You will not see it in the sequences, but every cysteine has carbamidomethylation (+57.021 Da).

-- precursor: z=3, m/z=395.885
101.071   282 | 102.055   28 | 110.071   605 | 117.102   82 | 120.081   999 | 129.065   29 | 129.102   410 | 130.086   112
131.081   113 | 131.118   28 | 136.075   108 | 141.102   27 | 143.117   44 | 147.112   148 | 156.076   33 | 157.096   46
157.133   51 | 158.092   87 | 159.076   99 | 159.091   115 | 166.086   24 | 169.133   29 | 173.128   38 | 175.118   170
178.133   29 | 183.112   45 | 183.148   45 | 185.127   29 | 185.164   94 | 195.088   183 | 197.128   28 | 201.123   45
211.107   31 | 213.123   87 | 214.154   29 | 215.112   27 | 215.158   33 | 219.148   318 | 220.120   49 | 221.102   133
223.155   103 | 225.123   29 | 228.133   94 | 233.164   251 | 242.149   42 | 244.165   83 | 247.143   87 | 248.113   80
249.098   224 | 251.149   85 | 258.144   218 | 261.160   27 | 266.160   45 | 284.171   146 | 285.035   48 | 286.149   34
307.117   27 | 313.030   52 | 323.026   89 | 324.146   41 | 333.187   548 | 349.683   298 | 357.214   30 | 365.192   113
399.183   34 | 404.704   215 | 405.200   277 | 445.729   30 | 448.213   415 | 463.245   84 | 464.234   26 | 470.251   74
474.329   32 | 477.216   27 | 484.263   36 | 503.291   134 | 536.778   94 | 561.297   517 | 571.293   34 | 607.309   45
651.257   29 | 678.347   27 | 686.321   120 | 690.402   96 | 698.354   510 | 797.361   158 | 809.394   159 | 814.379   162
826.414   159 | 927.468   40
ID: IFVQHIDTGR
Estimated confidence: 99%
PTMs: none | Theoretical neutral mass: 1184.6302 Da | Intensity explained: 60% | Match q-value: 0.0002
Ion assignments: 101.071: Imm-Q | 110.071: Imm-H | 120.081: Imm-F | 131.081: TG-CO internal | 158.092: y1-NH3 | 159.076: TG internal | 175.118: y1 | 215.112: y2-NH3 | 219.148: FV-CO internal | 223.155: HI-CO internal | 228.133: VQ internal | 233.164: a2 | 247.143: FV internal | 251.149: HI internal | 261.160: b2 | 333.187: y3 | 349.683: y6^2 | 365.192: VQH internal | 404.704: y7-H2O^2 | 405.200: y7-NH3^2 | 448.213: y4 | 463.245: y8^2 | 536.778: y9^2 | 561.297: y5 | 698.354: y6 | 809.394: y7-NH3 | 826.414: y7

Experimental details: Proteolytic enzyme: trypsin. The instrument was Q Exactive, and the fragmentation method was HCD.